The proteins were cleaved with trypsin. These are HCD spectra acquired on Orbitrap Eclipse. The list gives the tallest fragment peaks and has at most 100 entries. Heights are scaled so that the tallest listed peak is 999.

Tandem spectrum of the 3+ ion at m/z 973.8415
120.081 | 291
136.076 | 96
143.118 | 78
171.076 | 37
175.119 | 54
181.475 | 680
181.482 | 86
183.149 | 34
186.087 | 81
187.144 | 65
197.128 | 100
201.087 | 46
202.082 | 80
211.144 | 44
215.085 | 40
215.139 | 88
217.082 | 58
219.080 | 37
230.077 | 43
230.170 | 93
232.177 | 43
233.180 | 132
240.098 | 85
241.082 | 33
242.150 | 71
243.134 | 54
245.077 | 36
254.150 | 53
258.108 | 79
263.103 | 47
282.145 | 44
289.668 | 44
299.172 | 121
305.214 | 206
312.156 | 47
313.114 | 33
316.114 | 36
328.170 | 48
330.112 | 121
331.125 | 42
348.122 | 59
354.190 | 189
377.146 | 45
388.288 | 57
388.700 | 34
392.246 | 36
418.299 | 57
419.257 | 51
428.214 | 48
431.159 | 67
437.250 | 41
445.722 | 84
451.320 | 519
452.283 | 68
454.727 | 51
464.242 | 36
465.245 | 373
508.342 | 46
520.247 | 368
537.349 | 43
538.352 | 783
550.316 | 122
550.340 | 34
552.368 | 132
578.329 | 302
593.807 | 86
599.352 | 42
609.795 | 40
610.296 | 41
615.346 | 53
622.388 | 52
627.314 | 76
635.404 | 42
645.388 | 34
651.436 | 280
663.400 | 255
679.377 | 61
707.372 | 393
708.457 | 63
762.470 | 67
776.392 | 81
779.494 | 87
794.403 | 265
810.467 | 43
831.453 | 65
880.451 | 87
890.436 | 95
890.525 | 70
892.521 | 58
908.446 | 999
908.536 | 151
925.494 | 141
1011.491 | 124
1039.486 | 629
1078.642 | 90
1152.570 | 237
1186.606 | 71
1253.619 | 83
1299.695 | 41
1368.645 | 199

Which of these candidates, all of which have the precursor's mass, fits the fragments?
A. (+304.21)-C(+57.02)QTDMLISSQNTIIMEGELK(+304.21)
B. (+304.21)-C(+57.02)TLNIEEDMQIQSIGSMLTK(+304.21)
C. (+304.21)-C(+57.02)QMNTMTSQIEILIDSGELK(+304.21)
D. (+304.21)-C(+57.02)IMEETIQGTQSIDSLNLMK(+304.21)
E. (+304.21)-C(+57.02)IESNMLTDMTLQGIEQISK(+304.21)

Pick E, (+304.21)-C(+57.02)IESNMLTDMTLQGIEQISK(+304.21). b and y ions that find a matching peak: 3 for A, 4 for B, 3 for C, 3 for D and 15 for E.

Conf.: confident
Marked peaks: internal QG at 186.087, internal LT-CO at 187.144, internal LT-H2O at 197.128, internal SN at 202.082, internal LT at 215.139, internal ES at 217.082, internal EQ-H2O at 240.098, internal LQ at 242.150, internal IE at 243.134, internal EQ at 258.108, internal LQG at 299.172, intact tag at 305.214, internal ESN-H2O at 313.114, internal TDM-H2O at 330.112, internal ESN at 331.125, internal TDM at 348.122, internal QGIE at 428.214, a1 at 437.250, y1 at 451.320, b1 at 465.245, y2 at 538.352, a2 at 550.340, b2 at 578.329, y3 at 651.436, a3 at 679.377, b3 at 707.372, y4-NH3 at 762.470, b4-H2O at 776.392, y4 at 779.494, b4 at 794.403, a5 at 880.451, b5-H2O at 890.436, y5-H2O at 890.525, b5 at 908.446, y5 at 908.536, a6 at 1011.491, b6 at 1039.486, y7 at 1078.642, b7 at 1152.570, b8 at 1253.619, b9 at 1368.645